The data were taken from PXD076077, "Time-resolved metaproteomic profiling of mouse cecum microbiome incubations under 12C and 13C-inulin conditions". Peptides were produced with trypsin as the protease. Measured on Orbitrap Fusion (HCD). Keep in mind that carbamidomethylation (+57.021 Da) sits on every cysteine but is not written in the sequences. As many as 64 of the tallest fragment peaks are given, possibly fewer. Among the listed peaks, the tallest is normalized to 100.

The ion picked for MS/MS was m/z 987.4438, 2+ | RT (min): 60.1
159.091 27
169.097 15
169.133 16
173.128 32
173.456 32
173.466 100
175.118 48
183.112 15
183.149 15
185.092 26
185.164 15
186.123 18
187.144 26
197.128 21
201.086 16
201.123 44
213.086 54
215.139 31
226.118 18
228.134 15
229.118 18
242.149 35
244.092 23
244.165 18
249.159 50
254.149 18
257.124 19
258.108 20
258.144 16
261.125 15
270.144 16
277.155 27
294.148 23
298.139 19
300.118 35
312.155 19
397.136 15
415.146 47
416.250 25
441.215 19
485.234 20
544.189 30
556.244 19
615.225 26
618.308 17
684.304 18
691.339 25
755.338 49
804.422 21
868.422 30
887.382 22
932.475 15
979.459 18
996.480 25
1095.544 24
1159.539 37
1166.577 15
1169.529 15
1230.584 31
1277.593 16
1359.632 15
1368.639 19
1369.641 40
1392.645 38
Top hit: ISPDSDEAYQLAQDFM[Oxidation]K
Est. probability: 0.99
Close rivals: -
Modified residues: oxidation on M16; Formula: C85H128N20O32S; Calculated mass: 1972.8724 Da; Precursor neutral mass: 1972.873 Da
Peak annotations: y2 at 294.15, y3 at 441.22, y4 at 556.24, y5 at 684.30, y6 at 755.34, y7 at 868.42, y8 at 996.48, y9 at 1159.54, y10 at 1230.58, y11 at 1359.63, y15^2 at 887.38, b2 at 201.12, y6-CH4SO at 691.34, y7-CH4SO at 804.42, y8-NH3 at 979.46, y9-CH4SO at 1095.54, y10-CH4SO at 1166.58, b2-H2O at 183.11, a2 at 173.13, int. SPD at 300.12, int. PDSD at 415.15, int. PDSDE at 544.19, int. PDSDEA at 615.23